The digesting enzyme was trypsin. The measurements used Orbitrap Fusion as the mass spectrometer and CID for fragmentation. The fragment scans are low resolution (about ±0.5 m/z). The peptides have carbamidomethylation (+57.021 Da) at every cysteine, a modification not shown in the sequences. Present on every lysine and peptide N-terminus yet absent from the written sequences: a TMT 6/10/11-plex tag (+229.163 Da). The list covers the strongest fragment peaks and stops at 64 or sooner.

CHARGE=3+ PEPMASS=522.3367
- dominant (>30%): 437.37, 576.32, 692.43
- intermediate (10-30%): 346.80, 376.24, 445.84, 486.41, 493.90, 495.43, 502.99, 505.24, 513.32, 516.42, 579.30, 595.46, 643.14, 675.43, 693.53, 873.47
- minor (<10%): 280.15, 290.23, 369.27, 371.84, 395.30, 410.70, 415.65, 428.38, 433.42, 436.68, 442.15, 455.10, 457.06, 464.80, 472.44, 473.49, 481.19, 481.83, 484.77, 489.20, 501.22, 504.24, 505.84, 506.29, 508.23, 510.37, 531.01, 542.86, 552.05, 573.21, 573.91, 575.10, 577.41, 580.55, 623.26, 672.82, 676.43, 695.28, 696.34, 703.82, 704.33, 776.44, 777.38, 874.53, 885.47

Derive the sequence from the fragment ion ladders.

The 3+ precursor ion, m/z 522.3367, has neutral mass 1563.988 Da.

y ions: C-terminus first, starting mass water plus a proton (19.018):
y1 376.24: +357.22 = K(+229.16)
y2 505.24: +129.00 = E
y3 576.32: +71.08 = A
y4 675.43: +99.11 = V
y5 776.44: +101.01 = T
y6 873.47: +97.03 = P
The last y ion falls 691.53 short of MH+, which corresponds to an unresolved gap

b-ion series, N-terminus onward, starting at 1.007 (a proton):
b ion 579.30: +578.29 = tentatively W + Y, after taking off the terminal +229.16, order unknown
b ion 692.43: +113.13 = L/I

Reading, N- to C-terminus: <gap 578.29>LPTVAEK (unresolved stretches are given as masses). Any L could be I.

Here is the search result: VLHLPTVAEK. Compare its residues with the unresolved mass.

- [TMT6plex]-VLH: calculated 578.374, observed 578.29
Calculated mass 1563.975 Da; observed 1563.988 Da.

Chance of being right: 99%
Labelled peaks:
| m/z | ion |
|---|---|
| 290.23 | b3(2+) |
| 346.80 | b4(2+) |
| 376.24 | y1 |
| 395.30 | b5(2+) |
| 428.38 | y6-18(2+) |
| 437.37 | y6(2+) |
| 445.84 | b6(2+) |
| 486.41 | b7-18(2+) |
| 493.90 | y7(2+) |
| 495.43 | b7(2+) |
| 505.24 | y2 |
| 516.42 | precursor-18(3+) |
| 576.32 | y3 |
| 577.41 | y3+i |
| 579.30 | b3 |
| 595.46 | b9(2+) |
| 675.43 | y4 |
| 676.43 | y4+i |
| 692.43 | b4 |
| 693.53 | b4+i |
| 776.44 | y5 |
| 777.38 | y5+i |
| 873.47 | y6 |
| 874.53 | y6+i |